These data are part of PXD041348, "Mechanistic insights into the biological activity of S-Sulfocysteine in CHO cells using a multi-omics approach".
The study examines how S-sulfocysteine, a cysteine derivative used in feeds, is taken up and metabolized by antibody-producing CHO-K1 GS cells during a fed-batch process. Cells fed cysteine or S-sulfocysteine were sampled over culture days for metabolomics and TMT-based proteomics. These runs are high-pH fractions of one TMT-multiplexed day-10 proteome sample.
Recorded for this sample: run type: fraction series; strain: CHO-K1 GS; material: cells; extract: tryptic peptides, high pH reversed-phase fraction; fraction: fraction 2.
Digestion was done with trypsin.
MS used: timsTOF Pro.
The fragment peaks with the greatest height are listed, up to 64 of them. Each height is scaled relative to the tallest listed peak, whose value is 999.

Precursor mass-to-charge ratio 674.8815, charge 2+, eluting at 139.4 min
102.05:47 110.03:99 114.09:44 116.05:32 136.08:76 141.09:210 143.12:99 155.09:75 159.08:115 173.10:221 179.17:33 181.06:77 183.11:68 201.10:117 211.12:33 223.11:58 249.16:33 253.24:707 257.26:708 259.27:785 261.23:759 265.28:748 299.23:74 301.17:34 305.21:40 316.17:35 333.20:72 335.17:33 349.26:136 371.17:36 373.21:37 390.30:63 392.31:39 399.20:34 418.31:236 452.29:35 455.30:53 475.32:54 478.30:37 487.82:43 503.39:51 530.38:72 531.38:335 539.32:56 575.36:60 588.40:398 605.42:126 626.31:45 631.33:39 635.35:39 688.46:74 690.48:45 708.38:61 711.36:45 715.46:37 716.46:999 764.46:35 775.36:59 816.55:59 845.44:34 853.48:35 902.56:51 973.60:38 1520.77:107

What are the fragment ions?
102.05,Imm-E
390.30,a1
503.39,a2
531.38,b2
588.40,b3
688.46,a4
716.46,b4
902.56,b6
973.60,b7

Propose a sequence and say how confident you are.
(tmtpro)-LLGQVSAEDL
Reliability: very high

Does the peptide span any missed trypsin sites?
The peptide contains none.